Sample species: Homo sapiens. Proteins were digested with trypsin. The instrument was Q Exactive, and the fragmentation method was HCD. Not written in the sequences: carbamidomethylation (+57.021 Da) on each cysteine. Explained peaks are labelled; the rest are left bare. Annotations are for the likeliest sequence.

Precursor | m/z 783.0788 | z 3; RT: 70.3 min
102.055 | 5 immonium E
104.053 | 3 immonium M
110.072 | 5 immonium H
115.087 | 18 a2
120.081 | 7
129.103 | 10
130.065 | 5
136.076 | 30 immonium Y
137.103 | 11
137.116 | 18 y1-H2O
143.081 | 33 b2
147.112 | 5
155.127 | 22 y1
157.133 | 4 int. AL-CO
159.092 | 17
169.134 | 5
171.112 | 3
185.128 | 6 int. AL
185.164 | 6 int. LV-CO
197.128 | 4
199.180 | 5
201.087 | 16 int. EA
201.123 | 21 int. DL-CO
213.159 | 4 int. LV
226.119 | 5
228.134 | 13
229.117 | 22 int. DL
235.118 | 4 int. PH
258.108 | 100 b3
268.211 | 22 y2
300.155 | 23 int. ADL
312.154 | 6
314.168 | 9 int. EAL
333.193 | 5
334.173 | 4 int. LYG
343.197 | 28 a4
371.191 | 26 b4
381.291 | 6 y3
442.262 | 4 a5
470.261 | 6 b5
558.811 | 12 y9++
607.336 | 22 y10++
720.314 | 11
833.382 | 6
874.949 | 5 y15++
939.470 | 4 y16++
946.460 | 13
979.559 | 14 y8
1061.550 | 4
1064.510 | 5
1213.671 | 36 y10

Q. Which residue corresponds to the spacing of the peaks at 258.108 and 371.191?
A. The distance between the peaks is 113.083, which fits the residue mass of leucine or isoleucine (L/I), 113.084.

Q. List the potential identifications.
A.
#1 AADLVEALYGMPHNNQEIILK[Label:13C(6)15N(2)], 99%